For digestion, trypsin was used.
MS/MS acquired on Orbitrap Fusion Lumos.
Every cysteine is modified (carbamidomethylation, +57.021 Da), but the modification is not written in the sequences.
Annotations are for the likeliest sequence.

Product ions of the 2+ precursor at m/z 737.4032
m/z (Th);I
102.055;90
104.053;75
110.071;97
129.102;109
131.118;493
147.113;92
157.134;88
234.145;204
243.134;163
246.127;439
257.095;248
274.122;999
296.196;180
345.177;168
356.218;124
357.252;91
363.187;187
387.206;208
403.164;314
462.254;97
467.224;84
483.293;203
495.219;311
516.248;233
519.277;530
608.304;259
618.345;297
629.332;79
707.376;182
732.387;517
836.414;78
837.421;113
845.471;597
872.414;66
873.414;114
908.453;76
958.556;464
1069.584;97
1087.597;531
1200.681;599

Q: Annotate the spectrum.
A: 147.113 y1 +K | 234.145 y2 +S | 363.187 y3 +E | 462.254 y4 +V | 519.277 y5 +G | 618.345 y6 +V | 732.387 y7 +N | 845.471 y8 +L | 958.556 y9 +L | 1087.597 y10 +E | 1200.681 y11 +L | 274.122 b2 +LC | 387.206 b3 +L | 516.248 b4 +E | 629.332 b5 +L | 129.102 y1-H2O | 345.177 y3-H2O | 1069.584 y10-H2O | 246.127 a2 | 243.134 LE internal | 356.218 LEL internal | 403.164 CLE internal | 102.055 imm(E)

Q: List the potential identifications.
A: LCLELLNVGVESK
Match confidence: confident

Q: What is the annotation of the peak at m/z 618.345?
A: The signal at m/z 618.345 is annotated y6: the last 6 residues (VGVESK), charge 1+.

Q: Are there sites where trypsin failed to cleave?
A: The peptide contains none.